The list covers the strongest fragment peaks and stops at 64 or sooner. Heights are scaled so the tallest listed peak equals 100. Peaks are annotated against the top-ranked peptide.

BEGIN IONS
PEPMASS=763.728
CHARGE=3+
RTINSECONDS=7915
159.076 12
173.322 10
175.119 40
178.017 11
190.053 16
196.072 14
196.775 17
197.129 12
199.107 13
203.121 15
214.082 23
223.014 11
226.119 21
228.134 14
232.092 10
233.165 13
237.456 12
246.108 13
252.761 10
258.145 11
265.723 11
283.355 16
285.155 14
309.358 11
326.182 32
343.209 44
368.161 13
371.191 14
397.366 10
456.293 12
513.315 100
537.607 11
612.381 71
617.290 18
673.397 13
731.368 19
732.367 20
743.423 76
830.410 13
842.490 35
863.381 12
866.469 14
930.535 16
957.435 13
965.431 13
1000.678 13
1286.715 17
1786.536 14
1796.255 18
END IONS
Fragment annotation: 175.119 is y_1, 343.209 is y_3, 456.293 is y_4, 513.315 is y_5, 612.381 is y_6, 743.423 is y_7, 842.490 is y_8, 232.092 is b_3, 326.182 is y_3-NH3, 214.082 is b_3-H2O, 197.129 is int VP, 199.107 is int PT, 226.119 is int PQ, 371.191 is int SSVP
Sequences that fit:
- GSSVPQFTNSPTMIVMVGLPAR [0.90]
PTMs: none | Monoisotopic mass: 2288.1657 Da | Matched intensity: 51% | Bonds covered: 8 of 21 | Measured neutral mass: 2288.162 Da

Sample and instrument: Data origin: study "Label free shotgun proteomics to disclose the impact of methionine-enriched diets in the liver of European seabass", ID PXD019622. The biological material was derived from Dicentrarchus labrax. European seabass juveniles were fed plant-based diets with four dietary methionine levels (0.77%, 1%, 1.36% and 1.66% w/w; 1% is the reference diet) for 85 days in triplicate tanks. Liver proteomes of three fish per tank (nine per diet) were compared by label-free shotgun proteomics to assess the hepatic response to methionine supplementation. Experimental condition: material: liver; time: 85 days of feeding. Proteins were cut into peptides with trypsin. MS instrument: Q Exactive.